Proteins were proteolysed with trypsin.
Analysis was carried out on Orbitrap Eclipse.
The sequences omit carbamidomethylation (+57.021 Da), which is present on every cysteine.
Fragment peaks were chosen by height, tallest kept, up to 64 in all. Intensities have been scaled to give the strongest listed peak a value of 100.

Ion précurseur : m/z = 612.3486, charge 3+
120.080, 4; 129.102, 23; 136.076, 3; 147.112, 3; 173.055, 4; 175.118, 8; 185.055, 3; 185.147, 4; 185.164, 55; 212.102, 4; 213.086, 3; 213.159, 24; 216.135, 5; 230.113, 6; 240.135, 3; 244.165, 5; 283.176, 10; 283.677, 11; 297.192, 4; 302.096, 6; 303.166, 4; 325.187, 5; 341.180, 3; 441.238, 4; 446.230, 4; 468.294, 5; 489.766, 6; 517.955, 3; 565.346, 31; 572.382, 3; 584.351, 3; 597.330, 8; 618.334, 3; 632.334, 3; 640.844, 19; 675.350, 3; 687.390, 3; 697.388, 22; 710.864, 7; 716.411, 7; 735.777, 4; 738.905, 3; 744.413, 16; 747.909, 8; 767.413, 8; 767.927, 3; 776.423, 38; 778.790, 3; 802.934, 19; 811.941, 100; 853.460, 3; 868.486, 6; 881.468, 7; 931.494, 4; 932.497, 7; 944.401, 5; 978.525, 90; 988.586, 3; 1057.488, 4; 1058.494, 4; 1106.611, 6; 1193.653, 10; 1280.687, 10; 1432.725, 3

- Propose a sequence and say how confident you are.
  VIAGTLSSKPHGGGLWVR, probability 0.99

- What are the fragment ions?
  - y1, 175.118
- y6, 687.390
- y7, 744.413
- y8, 881.468
- y8(2+), 441.238
- y9, 978.525
- y9(2+), 489.766
- y10, 1106.611
- y11, 1193.653
- y11(2+), 597.330
- y12, 1280.687
- y12(2+), 640.844
- y13(2+), 697.388
- y14(2+), 747.909
- y15(2+), 776.423
- y16(2+), 811.941
- y17(2+), 868.486
- b2, 213.159
- y12-NH3(2+), 632.334
- y14-H2O(2+), 738.905
- y15-H2O(2+), 767.413
- y16-H2O(2+), 802.934
- a2, 185.164
- AGT-H2O internal, 212.102
- SK internal, 216.135
- AGT internal, 230.113
- SSK internal, 303.166

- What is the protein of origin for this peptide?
  BOS complex subunit NCLN (TGME49_231130, S8EZY4), residues 505 to 522.